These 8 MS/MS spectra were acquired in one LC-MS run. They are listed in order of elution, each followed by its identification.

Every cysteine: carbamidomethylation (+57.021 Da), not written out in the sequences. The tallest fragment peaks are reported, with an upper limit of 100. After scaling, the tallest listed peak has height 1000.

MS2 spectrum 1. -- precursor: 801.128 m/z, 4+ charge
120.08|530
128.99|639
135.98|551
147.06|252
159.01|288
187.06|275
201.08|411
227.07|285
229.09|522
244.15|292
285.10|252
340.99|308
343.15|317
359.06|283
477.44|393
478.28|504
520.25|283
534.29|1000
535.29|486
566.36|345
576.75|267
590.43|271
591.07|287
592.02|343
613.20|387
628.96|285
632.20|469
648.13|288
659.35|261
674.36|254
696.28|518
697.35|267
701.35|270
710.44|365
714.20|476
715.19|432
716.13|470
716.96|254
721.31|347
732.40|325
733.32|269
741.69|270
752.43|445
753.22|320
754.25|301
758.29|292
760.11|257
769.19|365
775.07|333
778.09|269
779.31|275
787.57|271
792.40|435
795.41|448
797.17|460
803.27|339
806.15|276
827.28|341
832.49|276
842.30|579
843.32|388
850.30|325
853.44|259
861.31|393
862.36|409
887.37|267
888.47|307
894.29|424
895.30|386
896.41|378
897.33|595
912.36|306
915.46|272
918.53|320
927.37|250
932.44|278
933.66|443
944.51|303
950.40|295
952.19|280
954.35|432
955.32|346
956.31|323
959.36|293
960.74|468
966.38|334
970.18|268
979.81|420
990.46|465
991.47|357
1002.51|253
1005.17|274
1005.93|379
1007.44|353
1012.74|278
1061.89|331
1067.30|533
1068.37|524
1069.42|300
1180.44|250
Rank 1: GMHDRVEELITEQCLADTLYLTEHDGR
Chance of being right: 99%
Theoretical neutral mass: 3200.4867 Da | Explained intensity: 19% | Protein match: Set1/Ash2 histone methyltransferase complex subunit ASH2 (ash2, Q94545) | Taxon: Drosophila melanogaster
Peak identities:
| m/z | ion |
|---|---|
| 613.20 | y5 |
| 714.20 | y6 +T |
| 827.28 | y7 +L |
| 990.46 | y8 +Y |
| 752.43 | y13(2+) |
| 832.49 | y14(2+) +C |
| 1005.17 | y25(3+) |
| 696.28 | b6 |
| 954.35 | b8 +EE |
| 534.29 | b9(2+) +L |
| 1180.44 | b10 +I |
| 850.30 | b14(2+) |
| 887.37 | y15-H2O(2+) |
| 1002.51 | y17-H2O(2+) |
| 135.98 | imm. Y |
| 697.35 | b6 iso1 |
| 991.47 | y8 iso1 |

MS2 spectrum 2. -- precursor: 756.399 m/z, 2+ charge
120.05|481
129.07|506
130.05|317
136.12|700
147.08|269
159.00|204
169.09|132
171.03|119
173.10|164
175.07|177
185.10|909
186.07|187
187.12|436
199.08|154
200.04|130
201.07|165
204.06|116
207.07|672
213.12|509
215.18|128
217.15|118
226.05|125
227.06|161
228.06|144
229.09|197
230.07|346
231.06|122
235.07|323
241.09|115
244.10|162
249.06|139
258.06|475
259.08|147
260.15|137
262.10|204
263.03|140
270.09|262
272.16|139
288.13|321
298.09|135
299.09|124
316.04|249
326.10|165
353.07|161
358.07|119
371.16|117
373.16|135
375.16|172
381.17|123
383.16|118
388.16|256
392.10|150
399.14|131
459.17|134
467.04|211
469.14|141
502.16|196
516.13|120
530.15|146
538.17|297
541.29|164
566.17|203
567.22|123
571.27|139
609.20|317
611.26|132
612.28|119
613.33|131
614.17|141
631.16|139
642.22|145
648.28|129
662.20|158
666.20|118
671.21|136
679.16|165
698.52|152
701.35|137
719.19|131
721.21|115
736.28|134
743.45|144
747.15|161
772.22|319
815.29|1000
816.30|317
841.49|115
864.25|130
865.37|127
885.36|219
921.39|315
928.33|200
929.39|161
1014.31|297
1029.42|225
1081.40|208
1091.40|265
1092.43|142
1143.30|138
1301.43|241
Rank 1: AWYGLGQAYEIIK
Chance of being right: 99%
Theoretical neutral mass: 1510.7820 Da | Explained intensity: 18%
Peak identities:
| m/z | ion |
|---|---|
| 147.08 | y1 +K |
| 373.16 | y3 +II |
| 502.16 | y4 +E |
| 736.28 | y6 +AY |
| 864.25 | y7 +Q |
| 921.39 | y8 +G |
| 1091.40 | y10 +GL |
| 258.06 | b2 +AW |
| 648.28 | b6 |
| 129.07 | y1-H2O |
| 230.07 | a2 |
| 136.12 | imm. Y |
| 159.00 | imm. W |
| 1092.43 | y10 iso1 |

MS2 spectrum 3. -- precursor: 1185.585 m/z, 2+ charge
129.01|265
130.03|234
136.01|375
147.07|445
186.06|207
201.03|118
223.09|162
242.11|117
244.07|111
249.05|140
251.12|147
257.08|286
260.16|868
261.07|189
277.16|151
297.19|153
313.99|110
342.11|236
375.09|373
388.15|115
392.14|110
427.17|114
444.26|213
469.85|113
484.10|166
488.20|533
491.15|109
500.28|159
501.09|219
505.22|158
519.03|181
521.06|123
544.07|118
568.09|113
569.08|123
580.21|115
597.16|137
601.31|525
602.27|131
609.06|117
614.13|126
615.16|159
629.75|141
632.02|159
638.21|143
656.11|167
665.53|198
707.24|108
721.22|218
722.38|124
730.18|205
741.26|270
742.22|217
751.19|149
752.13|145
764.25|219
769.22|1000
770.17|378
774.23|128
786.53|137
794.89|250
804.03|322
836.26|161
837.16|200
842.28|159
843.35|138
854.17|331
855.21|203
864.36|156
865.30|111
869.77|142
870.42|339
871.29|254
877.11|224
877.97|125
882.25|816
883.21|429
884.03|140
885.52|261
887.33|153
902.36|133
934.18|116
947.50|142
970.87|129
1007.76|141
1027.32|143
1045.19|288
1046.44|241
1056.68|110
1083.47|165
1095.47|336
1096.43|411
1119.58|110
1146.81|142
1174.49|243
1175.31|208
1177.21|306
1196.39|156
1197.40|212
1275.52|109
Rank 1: MGENSIHIYETPSFYLLDLK
Chance of being right: 99%
Theoretical neutral mass: 2369.1613 Da | Explained intensity: 44% | Protein match: Eukaryotic translation initiation factor 3 subunit B (eIF3b, Q0E940) | Taxon: Drosophila melanogaster
Peak identities:
| m/z | ion |
|---|---|
| 147.07 | y1 +K |
| 260.16 | y2 +L |
| 375.09 | y3 +D |
| 488.20 | y4 +L |
| 601.31 | y5 +L |
| 764.25 | y6 +Y |
| 1095.47 | y9 +PSF |
| 870.42 | y14(2+) |
| 519.03 | b5 |
| 632.02 | b6 +I |
| 769.22 | b7 +H |
| 882.25 | b8 +I |
| 1174.49 | b10 +YE |
| 1275.52 | b11 +T |
| 804.03 | b14(2+) +PSF |
| 129.01 | y1-H2O |
| 242.11 | y2-H2O |
| 501.09 | b5-H2O |
| 614.13 | b6-H2O |
| 615.16 | b6-NH3 |
| 751.19 | b7-H2O |
| 864.36 | b8-H2O |
| 741.26 | a7 |
| 136.01 | imm. Y |
| 602.27 | y5 iso1 |
| 770.17 | b7 iso1 |
| 883.21 | b8 iso1 |
| 1175.31 | b10 iso1 |

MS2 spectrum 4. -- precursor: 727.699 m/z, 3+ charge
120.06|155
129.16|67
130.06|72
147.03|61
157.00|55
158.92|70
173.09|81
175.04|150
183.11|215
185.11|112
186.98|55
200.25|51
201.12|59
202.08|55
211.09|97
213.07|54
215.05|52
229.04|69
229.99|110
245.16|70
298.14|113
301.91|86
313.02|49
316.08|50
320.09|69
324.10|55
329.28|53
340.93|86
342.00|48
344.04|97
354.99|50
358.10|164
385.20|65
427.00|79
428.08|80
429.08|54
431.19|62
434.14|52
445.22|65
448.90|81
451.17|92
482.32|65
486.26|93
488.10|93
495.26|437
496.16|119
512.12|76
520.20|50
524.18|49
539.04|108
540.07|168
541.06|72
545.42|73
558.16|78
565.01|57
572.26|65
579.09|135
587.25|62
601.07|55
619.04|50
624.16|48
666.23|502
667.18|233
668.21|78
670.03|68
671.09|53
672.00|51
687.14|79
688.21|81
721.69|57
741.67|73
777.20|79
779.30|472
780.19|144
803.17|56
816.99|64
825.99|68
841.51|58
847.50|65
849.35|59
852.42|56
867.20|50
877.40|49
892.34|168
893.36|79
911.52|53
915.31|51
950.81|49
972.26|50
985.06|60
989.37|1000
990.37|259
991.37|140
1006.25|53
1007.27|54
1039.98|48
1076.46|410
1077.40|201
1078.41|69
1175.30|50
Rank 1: DNQSLFGDEVSPLLSQYIR
Chance of being right: 99%
Theoretical neutral mass: 2180.0750 Da | Explained intensity: 48% | Protein match: Negative elongation factor B (NELF-B, Q9Y113) | Taxon: Drosophila melanogaster
Peak identities:
| m/z | ion |
|---|---|
| 175.04 | y1 +R |
| 451.17 | y3 +YI |
| 579.09 | y4 +Q |
| 666.23 | y5 +S |
| 779.30 | y6 +L |
| 892.34 | y7 +L |
| 989.37 | y8 +P |
| 1076.46 | y9 +S |
| 539.04 | y9(2+) |
| 229.99 | b2 +DN |
| 358.10 | b3 +Q |
| 558.16 | b5 +SL |
| 1006.25 | b9 |
| 340.93 | b3-NH3 |
| 427.00 | b4-H2O |
| 540.07 | b5-H2O |
| 687.14 | b6-H2O |
| 688.21 | b6-NH3 |
| 120.06 | imm. F |
| 667.18 | y5 iso1 |
| 780.19 | y6 iso1 |
| 893.36 | y7 iso1 |
| 990.37 | y8 iso1 |
| 1077.40 | y9 iso1 |

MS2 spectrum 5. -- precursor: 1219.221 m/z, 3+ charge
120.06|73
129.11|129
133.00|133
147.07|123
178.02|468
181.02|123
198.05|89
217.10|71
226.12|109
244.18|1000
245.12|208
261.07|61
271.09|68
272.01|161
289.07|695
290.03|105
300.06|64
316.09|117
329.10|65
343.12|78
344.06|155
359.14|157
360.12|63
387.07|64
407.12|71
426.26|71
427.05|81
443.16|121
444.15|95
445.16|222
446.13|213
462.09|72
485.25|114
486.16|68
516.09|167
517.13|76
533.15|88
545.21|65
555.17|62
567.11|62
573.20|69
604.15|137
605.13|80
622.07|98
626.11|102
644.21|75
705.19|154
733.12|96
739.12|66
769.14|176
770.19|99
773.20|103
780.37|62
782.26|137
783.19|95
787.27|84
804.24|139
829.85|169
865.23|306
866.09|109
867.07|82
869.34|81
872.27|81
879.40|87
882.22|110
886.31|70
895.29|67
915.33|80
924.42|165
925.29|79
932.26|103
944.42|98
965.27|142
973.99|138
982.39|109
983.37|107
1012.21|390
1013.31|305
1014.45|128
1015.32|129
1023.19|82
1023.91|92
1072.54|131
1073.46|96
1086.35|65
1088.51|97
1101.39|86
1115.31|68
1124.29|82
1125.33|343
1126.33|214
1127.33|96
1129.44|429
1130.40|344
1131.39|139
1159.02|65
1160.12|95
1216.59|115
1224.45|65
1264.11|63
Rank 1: CQPFAEAGAEVKDTPMDVVEAADVIFCCVSDPK
Chance of being right: 99%
Theoretical neutral mass: 3654.6350 Da | Explained intensity: 45% | Protein match: Cytokine-like nuclear factor N-PAC (Ndf, Q8T079) | Taxon: Drosophila melanogaster
Peak identities:
| m/z | ion |
|---|---|
| 147.07 | y1 +K |
| 244.18 | y2 +P |
| 359.14 | y3 +D |
| 446.13 | y4 +S |
| 545.21 | y5 +V |
| 705.19 | y6 +C |
| 865.23 | y7 +C |
| 1012.21 | y8 +F |
| 1125.33 | y9 +I |
| 1224.45 | y10 +V |
| 289.07 | b2 +CQ |
| 533.15 | b4 +PF |
| 604.15 | b5 +A |
| 733.12 | b6 +E |
| 804.24 | b7 +A |
| 932.26 | b9 +GA |
| 924.42 | b17(2+) |
| 973.99 | b18(2+) +V |
| 1023.91 | b19(2+) +V |
| 1159.02 | b22(2+) +EAA |
| 1216.59 | b23(2+) +D |
| 226.12 | y2-H2O |
| 271.09 | b2-H2O |
| 272.01 | b2-NH3 |
| 516.09 | b4-NH3 |
| 133.00 | a1 |
| 261.07 | a2 |
| 120.06 | imm. F |
| 517.13 | b4-NH3 iso1 |
| 866.09 | y7 iso1 |
| 1013.31 | y8 iso1 |
| 1126.33 | y9 iso1 |

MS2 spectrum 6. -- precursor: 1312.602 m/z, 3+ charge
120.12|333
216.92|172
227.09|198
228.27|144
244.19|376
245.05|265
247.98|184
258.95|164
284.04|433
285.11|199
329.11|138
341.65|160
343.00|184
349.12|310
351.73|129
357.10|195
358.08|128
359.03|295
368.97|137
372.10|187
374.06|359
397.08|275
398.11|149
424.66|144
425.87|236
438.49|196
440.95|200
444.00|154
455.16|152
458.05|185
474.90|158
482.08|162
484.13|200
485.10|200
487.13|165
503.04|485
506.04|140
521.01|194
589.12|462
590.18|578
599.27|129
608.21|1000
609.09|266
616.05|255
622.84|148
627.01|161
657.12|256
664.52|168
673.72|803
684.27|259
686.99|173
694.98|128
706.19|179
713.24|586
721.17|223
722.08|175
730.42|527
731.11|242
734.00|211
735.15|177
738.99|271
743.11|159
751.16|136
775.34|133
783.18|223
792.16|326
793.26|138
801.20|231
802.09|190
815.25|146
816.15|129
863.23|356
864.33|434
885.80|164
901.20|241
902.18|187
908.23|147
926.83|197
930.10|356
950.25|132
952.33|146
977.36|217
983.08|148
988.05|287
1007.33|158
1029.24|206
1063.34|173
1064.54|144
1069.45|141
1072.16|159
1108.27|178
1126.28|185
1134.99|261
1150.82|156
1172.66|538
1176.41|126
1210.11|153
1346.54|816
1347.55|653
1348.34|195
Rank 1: MVQDDPEDQENQAVDEEELDFLPADLSAAISTATTK
Chance of being right: 90%
Theoretical neutral mass: 3934.7790 Da | Explained intensity: 33%
Peak identities:
| m/z | ion |
|---|---|
| 247.98 | y2 +TK |
| 349.12 | y3 +T |
| 608.21 | y6 +STA |
| 792.16 | y8 +AI |
| 863.23 | y9 +A |
| 950.25 | y10 +S |
| 1063.34 | y11 +L |
| 1346.54 | y14 +PAD |
| 673.72 | y14(2+) |
| 730.42 | y15(2+) +L |
| 359.03 | b3 +MVQ |
| 589.12 | b5 +DD |
| 815.25 | b7 +PE |
| 930.10 | b8 +D |
| 1108.27 | b19(2+) |
| 590.18 | y6-H2O or y12(2+) |
| 120.12 | imm. F |
| 609.09 | y6 iso1 |
| 793.26 | y8 iso1 |
| 1347.55 | y14 iso1 |

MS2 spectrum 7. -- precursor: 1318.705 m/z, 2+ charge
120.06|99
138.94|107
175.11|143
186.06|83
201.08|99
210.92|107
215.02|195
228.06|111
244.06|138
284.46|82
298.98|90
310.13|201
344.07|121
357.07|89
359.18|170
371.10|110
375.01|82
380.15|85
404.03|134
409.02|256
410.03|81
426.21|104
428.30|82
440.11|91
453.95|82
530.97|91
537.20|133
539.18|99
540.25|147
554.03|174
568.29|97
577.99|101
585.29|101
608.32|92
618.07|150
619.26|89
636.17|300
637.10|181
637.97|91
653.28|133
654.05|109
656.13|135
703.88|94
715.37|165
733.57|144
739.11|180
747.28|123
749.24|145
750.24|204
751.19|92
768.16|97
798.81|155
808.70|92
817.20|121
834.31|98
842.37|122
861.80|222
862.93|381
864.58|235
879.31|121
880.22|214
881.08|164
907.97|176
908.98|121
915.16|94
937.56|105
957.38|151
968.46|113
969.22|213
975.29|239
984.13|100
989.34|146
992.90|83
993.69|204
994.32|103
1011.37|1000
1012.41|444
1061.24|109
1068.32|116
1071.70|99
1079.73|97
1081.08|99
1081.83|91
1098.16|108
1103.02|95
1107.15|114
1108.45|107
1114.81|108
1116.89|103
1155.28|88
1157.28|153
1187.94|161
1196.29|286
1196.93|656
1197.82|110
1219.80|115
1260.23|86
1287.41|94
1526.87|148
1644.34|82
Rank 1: MLPPDVQVILLSATM[Oxidation]PPDVLEVSR
Chance of being right: 90%
Theoretical neutral mass: 2635.3965 Da | Explained intensity: 23%
Peak identities:
| m/z | ion |
|---|---|
| 175.11 | y1 +R |
| 817.20 | y7 |
| 1011.37 | y9 +PP |
| 1196.93 | y22(2+) |
| 554.03 | b5 |
| 653.28 | b6 +V |
| 880.22 | b8 +QV |
| 344.07 | y3-NH3 |
| 994.32 | y9-NH3 |
| 975.29 | b9-H2O |
| 1012.41 | y9 iso1 |

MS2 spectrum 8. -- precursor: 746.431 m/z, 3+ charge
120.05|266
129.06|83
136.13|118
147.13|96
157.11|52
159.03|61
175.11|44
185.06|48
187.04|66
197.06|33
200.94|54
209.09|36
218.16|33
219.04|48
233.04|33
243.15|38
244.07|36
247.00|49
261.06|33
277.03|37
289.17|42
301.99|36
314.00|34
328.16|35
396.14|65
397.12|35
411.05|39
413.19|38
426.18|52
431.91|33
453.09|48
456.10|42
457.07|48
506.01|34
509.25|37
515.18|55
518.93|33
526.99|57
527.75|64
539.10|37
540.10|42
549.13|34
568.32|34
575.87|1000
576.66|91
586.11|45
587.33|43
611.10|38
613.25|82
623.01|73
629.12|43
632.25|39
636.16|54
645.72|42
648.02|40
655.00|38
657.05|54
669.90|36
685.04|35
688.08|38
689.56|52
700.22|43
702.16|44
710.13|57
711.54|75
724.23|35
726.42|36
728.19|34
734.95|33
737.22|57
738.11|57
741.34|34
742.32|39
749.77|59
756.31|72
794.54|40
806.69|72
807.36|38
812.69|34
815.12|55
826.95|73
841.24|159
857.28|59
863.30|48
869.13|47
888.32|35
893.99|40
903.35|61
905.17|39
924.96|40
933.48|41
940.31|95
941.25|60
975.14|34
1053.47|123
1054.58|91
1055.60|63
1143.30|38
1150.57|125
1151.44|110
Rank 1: LAEAEVLDVFPPVTLQLLAAK
Chance of being right: 99%
Theoretical neutral mass: 2236.2719 Da | Explained intensity: 37% | Protein match: Cell division control protein (cdc6, Q06K04) | Taxon: Drosophila melanogaster
Peak identities:
| m/z | ion |
|---|---|
| 147.13 | y1 +K |
| 515.18 | y5 |
| 1053.47 | y10 |
| 1150.57 | y11 +P |
| 575.87 | y11(2+) |
| 185.06 | b2 +LA |
| 314.00 | b3 +E |
| 613.25 | b6 +AEV |
| 841.24 | b8 +LD |
| 940.31 | b9 +V |
| 120.05 | imm. F |
| 941.25 | b9 iso1 |
| 1054.58 | y10 iso1 |
| 1151.44 | y11 iso1 |

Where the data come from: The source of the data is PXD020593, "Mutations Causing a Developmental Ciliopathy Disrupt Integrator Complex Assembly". Species listed for the study: Drosophila melanogaster and Homo sapiens. The sample: strain: S2. For digestion, trypsin was used. Note that the instrument was Orbitrap Fusion. Expect fragment mass errors of up to 0.5 m/z.